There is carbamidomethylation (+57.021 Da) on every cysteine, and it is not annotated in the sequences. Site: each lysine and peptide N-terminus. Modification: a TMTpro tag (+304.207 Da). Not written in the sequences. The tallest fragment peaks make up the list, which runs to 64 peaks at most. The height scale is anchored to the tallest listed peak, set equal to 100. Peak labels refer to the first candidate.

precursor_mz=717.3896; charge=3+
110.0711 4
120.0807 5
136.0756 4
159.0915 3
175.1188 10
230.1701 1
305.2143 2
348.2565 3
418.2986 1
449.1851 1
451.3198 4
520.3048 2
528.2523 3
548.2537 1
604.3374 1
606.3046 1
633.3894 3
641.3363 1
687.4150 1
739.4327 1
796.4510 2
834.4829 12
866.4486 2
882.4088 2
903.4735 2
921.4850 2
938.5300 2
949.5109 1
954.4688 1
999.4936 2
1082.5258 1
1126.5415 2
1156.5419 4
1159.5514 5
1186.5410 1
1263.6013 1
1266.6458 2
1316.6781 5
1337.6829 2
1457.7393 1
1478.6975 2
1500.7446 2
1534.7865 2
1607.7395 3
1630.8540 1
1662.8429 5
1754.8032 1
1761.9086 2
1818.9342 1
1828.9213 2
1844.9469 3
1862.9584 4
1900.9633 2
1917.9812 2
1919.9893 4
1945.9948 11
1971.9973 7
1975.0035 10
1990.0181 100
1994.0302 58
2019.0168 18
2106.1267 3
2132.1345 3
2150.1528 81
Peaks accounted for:
| m/z | ion |
|---|---|
| 175.1188 | y1 |
| 687.4150 | y6 |
| 834.4829 | y7 |
| 1630.8540 | y14 |
| 866.4486 | y15++ |
| 520.3048 | b2 |
| 633.3894 | b3 |
| 796.4510 | b4 |
| 938.5300 | b6 |
| 1316.6781 | b9 |
| 1534.7865 | b11 |
| 1662.8429 | b12 |
| 1761.9086 | b13 |
| 1862.9584 | b14 |
| 954.4688 | y8-NH3 |
| 1082.5258 | y9-NH3 |
| 1266.6458 | y11-NH3 |
| 1337.6829 | y12-NH3 |
| 1500.7446 | y13-NH3 |
| 1844.9469 | b14-H2O |
| 2150.1528 | precursor |
| 120.0807 | immonium F |
| 136.0756 | immonium Y |
| 305.2143 | cleaved tag |
Candidates: {"NTIYAALQDFAQVTLR and a sodium ion in place of a proton (+21.982 Da), position not fixed by the fragments": "90%"}
Source protein: Cytoplasmic FMR1-interacting protein (Cyfip2, A0A0G2JT63)
Location: 477-492
Organism: Rattus norvegicus
Measured neutral mass: 2149.147 Da

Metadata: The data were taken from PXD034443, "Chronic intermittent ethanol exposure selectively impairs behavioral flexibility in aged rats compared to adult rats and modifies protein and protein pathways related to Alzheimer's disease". The origin of the sample is Rattus norvegicus. Recorded for this sample: material: hippocampus; time: aged (70 weeks old at start); tmt mix: ethanol gavage and water gavage rats; fraction: 18. Cleavage enzyme: trypsin. Mass spectrometer: Q Exactive HF.